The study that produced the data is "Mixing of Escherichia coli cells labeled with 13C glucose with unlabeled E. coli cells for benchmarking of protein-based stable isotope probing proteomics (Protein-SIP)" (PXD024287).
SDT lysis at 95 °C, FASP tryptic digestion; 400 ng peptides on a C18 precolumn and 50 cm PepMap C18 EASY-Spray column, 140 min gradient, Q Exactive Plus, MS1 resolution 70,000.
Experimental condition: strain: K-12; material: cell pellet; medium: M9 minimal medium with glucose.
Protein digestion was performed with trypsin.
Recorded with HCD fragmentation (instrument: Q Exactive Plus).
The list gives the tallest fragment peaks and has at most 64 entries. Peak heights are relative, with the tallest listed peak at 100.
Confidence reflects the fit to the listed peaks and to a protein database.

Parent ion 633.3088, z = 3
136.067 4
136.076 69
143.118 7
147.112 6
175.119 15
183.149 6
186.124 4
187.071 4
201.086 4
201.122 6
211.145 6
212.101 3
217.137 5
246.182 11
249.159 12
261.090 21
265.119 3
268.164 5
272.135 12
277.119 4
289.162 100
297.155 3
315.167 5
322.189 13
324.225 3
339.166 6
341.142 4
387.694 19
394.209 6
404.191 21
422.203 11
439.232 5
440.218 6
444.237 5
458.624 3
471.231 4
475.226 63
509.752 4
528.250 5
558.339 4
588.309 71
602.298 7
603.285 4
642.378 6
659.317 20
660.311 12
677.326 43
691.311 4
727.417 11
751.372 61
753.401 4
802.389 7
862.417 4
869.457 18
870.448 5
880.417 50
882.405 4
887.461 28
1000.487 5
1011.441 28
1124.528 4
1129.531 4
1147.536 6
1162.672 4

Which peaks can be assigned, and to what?
ion	m/z
y(2)	289.162
y(5)	588.309
immonium Y	136.076
y(4)	475.226
y(6)	751.372
y(7)	880.417
b(6)	677.326
b(8)	887.461
internal ME	261.090
y(3)	404.191
b(6)-H2O	659.317
b(8)-H2O	869.457
y(1)	175.119
y(2)-NH3	272.135
b(5)-H2O	602.298
internal PL	211.145
b(4)-NH3	440.218
internal TV	201.122
internal PL-CO	183.149
b(10)	1147.536
b(9)-H2O	1000.487
b(4)-H2O	439.232
internal GPL	268.164
b(3)-NH3	341.142
b(10)-H2O	1129.531
internal AD	187.071
y(9)	1124.528

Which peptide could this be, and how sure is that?
  QQTVYGPLMEYIADNR	firm, 99%

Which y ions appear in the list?
y1, y2, y3, y4, y5, y6, y7 and y9.

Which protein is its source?
Acid stress protein IbaG (ibaG, P0A9W6), residues 46 to 61.